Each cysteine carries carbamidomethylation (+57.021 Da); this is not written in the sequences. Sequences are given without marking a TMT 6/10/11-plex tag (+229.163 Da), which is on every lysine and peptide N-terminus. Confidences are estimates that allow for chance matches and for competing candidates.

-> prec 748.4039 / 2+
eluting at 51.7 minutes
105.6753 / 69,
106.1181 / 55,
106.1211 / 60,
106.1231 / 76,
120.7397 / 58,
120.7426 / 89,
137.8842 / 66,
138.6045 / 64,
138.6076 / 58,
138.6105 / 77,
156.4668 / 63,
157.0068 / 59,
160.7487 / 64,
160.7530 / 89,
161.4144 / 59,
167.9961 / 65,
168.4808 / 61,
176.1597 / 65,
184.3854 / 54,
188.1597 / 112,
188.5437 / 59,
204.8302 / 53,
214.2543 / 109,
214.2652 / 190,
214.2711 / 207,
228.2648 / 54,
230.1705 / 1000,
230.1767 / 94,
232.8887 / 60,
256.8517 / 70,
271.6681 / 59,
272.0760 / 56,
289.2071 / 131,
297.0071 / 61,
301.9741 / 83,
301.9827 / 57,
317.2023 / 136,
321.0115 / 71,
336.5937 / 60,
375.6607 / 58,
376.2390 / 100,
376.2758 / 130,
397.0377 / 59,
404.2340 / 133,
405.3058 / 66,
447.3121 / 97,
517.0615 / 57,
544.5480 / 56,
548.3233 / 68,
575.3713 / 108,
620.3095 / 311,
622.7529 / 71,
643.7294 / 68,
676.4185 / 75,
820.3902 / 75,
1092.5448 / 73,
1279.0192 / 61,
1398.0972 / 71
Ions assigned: y1 at 376.2758 | y2 at 447.3121 | y4 at 575.3713 | y5 at 676.4185 | b1 at 317.2023 | b2 at 404.2340 | b4 at 620.3095 | b6 at 820.3902 | a1 at 289.2071 | a2 at 376.2390 | intact tag at 230.1705
Interpretation: SSTDEATAGAK, probability 0.99
PTMs: only the fixed ones
Monoisotopic mass: 1494.7931 Da
Intensity explained: 40%
Bonds covered: 7 of 10
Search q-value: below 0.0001
Residues whose order the peaks leave open: T3-D4, E5-A6, A8-G9

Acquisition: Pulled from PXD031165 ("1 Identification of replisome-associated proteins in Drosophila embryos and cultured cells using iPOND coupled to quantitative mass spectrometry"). The biological source of the sample is Drosophila melanogaster. enzyme=trypsin. Method used for fragmentation: HCD.